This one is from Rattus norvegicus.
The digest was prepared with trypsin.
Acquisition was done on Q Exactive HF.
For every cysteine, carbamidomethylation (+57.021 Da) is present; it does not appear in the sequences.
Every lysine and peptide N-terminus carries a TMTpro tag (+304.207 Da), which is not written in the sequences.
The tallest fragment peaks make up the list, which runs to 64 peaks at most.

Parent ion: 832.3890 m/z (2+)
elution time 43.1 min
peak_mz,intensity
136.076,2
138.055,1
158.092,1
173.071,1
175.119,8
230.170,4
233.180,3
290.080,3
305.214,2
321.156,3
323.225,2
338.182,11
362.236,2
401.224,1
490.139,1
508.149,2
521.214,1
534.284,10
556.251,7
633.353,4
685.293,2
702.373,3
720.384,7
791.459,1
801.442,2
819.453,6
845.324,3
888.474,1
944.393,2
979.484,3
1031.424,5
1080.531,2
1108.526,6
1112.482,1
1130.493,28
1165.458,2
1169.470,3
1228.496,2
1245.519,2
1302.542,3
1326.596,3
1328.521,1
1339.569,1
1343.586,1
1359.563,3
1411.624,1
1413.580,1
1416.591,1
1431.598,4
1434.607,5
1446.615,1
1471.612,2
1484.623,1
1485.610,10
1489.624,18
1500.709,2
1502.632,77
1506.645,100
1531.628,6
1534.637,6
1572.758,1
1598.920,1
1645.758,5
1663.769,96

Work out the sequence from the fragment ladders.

The precursor is at m/z 832.3890, its charge is 2+, and its neutral mass is 1662.763 Da.

We read the y series from the C-terminus, starting from water plus a proton (19.018):
y1 175.119: +156.101 = R
y2 338.182: +163.063 = Y
y? 556.251: +218.069 = a gap that could be A + M(+15.99), or M + S
y? 685.293: +129.042 = E
y? 845.324: +160.031 = C(+57.02)
y? 944.393: +99.069 = V
y? 1031.424: +87.031 = S
y? 1130.493: +99.069 = V
y? 1245.519: +115.026 = D
y? 1302.542: +57.023 = G
Interval from the last y ion to the full peptide (MH+): 361.23 = G with the terminal +304.21

b ions in order from the N-terminus, measured from a proton (1.007):
b1 362.236: +361.229 = G with the terminal +304.21
b3 534.284: +172.048 = a gap that could be D + G
b4 633.353: +99.069 = V
b5 720.384: +87.031 = S
b6 819.453: +99.069 = V
b7 979.484: +160.031 = C(+57.02)
b8 1108.526: +129.042 = E
b? 1326.596: +218.070 = a gap that could be A + M(+15.99), or M + S
Subtracting water and the last b ion from MH+: 319.16 = a gap that could be R + Y

That gives GGDVSVCE[gap 218.070]YR; these steps do not settle the rest.

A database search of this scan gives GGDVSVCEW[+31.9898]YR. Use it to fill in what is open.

- W[+31.9898]: calculated 218.069, observed 218.070
Calculated mass 1662.763 Da; observed 1662.763 Da.

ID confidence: 0.90
Fragment annotation: y1 (175.119), y2 (338.182), y3 (556.251), y4 (685.293), y5 (845.324), y6 (944.393), y7 (1031.424), y8 (1130.493), y9 (1245.519), y10 (1302.542), b1 (362.236), b3 (534.284), b4 (633.353), b5 (720.384), b6 (819.453), b7 (979.484), b8 (1108.526), b9 (1326.596), y1-NH3 (158.092), y2-NH3 (321.156), y8-H2O (1112.482), y9-NH3 (1228.496), b5-H2O (702.373), b6-H2O (801.442), a6 (791.459), a8 (1080.531), parent (1663.769), int(CEW[+31.9898]-H2O) (490.139), int(CEW[+31.9898]) (508.149), imm. Y (136.076), whole tag (305.214)